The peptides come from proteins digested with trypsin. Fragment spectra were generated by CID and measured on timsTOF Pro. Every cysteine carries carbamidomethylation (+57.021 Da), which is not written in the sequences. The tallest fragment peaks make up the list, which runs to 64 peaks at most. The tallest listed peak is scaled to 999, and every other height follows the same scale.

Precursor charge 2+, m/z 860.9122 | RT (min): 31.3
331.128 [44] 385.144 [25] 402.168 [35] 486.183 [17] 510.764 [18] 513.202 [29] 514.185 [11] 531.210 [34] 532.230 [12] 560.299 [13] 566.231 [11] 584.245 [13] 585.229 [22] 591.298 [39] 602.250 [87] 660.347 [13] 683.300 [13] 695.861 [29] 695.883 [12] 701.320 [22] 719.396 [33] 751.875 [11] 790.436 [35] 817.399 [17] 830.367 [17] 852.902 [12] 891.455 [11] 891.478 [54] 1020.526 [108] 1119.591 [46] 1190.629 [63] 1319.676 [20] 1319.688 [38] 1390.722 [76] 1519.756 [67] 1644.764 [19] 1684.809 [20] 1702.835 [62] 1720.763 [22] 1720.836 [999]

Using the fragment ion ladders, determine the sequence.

Since the precursor at m/z 860.9122 has charge 2+, its neutral mass is 1719.810 Da.

y ions: C-terminus first, starting mass water plus a proton (19.018):
y 591.298: +572.280 = residues left unassigned
y 719.396: +128.098 = K
y 790.436: +71.040 = A
y 891.478: +101.042 = T
y 1020.526: +129.048 = E
y 1119.591: +99.065 = V
y 1190.629: +71.038 = A
y 1319.676: +129.047 = E
y 1390.722: +71.046 = A
y 1519.756: +129.034 = E
Remainder from the last y ion to MH+: 201.06 = perhaps N + S (order unknown)

b series | from N-terminus | start H+ (1.007):
b 331.128: +330.121 = residues left unassigned
b 402.168: +71.040 = A
b 531.210: +129.042 = E
b 602.250: +71.040 = A
b 701.320: +99.070 = V
b 830.367: +129.047 = E

These steps get as far as {201.06}EAEAVETAK{572.280}, leaving the gaps open.

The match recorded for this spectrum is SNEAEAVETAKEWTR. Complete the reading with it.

Gap 201.06 -> SN (201.075)
Gap 572.280 -> EWTR (572.271)
Its calculated mass is 1719.806 Da, and the precursor gives 1719.810.

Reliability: 99%
Fragment assignments:
591.298  y4
719.396  y5 +K
790.436  y6 +A
891.478  y7 +T
1020.526  y8 +E
510.764  y8++
1119.591  y9 +V
560.299  y9++
1190.629  y10 +A
1319.676  y11 +E
660.347  y11++
1390.722  y12 +A
695.861  y12++
1519.756  y13 +E
817.399  y14++ +N
331.128  b3 +SNE
402.168  b4 +A
531.210  b5 +E
602.250  b6 +A
701.320  b7 +V
830.367  b8 +E
751.875  y13-NH3++
385.144  b4-NH3
513.202  b5-H2O
514.185  b5-NH3
584.245  b6-H2O
585.229  b6-NH3
683.300  b7-H2O
1720.836  parent